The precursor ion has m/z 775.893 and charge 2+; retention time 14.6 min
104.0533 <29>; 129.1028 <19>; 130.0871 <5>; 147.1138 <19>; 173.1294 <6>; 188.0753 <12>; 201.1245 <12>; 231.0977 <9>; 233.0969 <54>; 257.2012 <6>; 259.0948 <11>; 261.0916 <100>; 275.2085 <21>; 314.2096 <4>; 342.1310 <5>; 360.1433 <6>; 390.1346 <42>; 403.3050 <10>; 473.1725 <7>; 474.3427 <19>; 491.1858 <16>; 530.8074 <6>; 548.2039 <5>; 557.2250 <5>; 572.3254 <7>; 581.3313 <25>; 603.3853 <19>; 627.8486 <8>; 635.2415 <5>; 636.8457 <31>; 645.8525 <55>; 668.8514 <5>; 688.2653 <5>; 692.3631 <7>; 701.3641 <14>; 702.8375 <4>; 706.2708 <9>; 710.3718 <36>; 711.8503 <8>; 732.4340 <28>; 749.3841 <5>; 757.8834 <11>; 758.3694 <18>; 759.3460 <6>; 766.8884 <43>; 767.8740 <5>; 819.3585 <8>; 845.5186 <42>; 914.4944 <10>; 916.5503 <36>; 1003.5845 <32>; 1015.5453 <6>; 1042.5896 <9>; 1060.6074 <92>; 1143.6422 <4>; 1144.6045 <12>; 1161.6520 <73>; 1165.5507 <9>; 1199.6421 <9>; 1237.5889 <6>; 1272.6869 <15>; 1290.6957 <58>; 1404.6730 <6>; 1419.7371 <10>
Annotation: 104.0533 imm M, 129.1028 y1-H2O, 130.0871 y1-NH3, 147.1138 y1, 173.1294 LS-CO internal, 201.1245 LS internal, 390.1346 b3, 473.1725 b4-H2O, 491.1858 b4, 530.8074 y9++, 572.3254 y10-H2O++, 581.3313 y10++, 688.2653 b6-H2O, 702.8375 b12++, 706.2708 b6, 732.4340 y6, 766.8884 parent-H2O++, 819.3585 b7, 845.5186 y7, 1042.5896 y9-H2O, 1060.6074 y9, 1143.6422 y10-H2O, 1161.6520 y10, 1404.6730 b12
Call: [+42.0106]-MTDTNTLSKIQEK
Probability correct: 90%
Other possibilities: none found
Monoisotopic mass: 1549.7658 Da
Bonds covered: 5 of 12
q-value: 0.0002
Protein: 4Fe-4S ferredoxin-type, iron-sulphur binding domain protein (DEACI_4125, A0A8S0WIF5)
Measured neutral mass: 1549.771 Da

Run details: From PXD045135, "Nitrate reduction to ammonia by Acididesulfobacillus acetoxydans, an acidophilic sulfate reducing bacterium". Taxon: Acididesulfobacillus acetoxydans. Cells sonicated, proteins reduced, alkylated, captured by protein aggregation capture, trypsin digested, C8 cleanup; nanoLC EASY-nLC1000 C18 50 min gradient, Orbitrap Exploris 480 DDA, MaxQuant LFQ. Experimental condition: strain: DSM 29876; material: cells; medium: anoxic basal medium with glycerol and yeast extract; time: mid-exponential phase; treatment: sulfate as electron acceptor (20 mM sulfate). Protease used: trypsin. Instrument and fragmentation method: Orbitrap Exploris 480, HCD.